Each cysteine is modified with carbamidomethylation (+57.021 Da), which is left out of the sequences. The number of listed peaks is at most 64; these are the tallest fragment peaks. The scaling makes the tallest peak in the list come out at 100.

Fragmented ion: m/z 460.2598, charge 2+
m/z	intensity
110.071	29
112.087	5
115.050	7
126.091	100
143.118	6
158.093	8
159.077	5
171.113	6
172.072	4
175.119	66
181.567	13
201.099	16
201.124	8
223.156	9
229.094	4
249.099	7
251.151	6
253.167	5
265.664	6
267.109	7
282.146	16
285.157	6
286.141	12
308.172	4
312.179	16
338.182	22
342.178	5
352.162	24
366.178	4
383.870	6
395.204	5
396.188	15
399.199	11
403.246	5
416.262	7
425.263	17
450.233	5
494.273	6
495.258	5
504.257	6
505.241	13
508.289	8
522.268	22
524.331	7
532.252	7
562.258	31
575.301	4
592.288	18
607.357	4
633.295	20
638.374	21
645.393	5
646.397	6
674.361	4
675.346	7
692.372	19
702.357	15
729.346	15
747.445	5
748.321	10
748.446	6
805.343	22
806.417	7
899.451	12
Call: [-17.0265]-QK[+42.0106]NVIHR (secure, 99%)
Precursor mass error: +1.6 ppm | Bond coverage: 5 of 6 | Precursor neutral mass: 918.505 Da
What each peak is:
110.071	29	H immonium
112.087	5	R-NH3 immonium
115.050	7	n/a
126.091	100	K(ac)-NH3 immonium
143.118	6	K(ac) immonium
158.093	8	y1-NH3
159.077	5	n/a
171.113	6	n/a
172.072	4	n/a
175.119	66	y1
181.567	13	n/a
201.099	16	n/a
201.124	8	n/a
223.156	9	n/a
229.094	4	n/a
249.099	7	n/a
251.151	6	n/a
253.167	5	n/a
265.664	6	n/a
267.109	7	n/a
282.146	16	b2
285.157	6	n/a
286.141	12	n/a
308.172	4	n/a
312.179	16	y2
338.182	22	n/a
342.178	5	n/a
352.162	24	n/a
366.178	4	n/a
383.870	6	n/a
395.204	5	n/a
396.188	15	b3
399.199	11	n/a
403.246	5	n/a
416.262	7	n/a
425.263	17	y3
450.233	5	n/a
494.273	6	n/a
495.258	5	b4
504.257	6	n/a
505.241	13	n/a
508.289	8	n/a
522.268	22	n/a
524.331	7	y4
532.252	7	n/a
562.258	31	n/a
575.301	4	n/a
592.288	18	n/a
607.357	4	n/a
633.295	20	n/a
638.374	21	y5
645.393	5	n/a
646.397	6	n/a
674.361	4	n/a
675.346	7	n/a
692.372	19	n/a
702.357	15	n/a
729.346	15	n/a
747.445	5	n/a
748.321	10	n/a
748.446	6	n/a
805.343	22	n/a
806.417	7	n/a
899.451	12	n/a

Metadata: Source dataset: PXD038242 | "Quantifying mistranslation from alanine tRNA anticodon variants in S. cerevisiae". Sample source (organism): Saccharomyces cerevisiae. Peptides were produced with trypsin as the protease. The instrument was Orbitrap Eclipse, and the fragmentation method was HCD.